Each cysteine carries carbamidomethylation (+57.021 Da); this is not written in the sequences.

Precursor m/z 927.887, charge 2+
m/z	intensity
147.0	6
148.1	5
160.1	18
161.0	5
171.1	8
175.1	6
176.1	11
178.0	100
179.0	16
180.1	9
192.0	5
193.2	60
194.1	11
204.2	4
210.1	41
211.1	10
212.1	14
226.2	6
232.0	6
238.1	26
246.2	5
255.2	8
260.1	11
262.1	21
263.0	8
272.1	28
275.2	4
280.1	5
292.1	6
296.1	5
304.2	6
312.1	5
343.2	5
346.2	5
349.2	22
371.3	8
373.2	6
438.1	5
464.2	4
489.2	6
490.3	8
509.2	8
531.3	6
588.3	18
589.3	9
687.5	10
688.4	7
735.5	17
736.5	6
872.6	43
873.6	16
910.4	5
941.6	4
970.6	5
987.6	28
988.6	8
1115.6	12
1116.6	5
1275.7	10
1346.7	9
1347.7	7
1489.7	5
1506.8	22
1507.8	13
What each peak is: no assignments
Match: not identified
Measured neutral mass: 1853.759 Da

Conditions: Digested with trypsin. Fragmented using HCD. Low-resolution MS/MS; allow 0.5 m/z on fragment masses.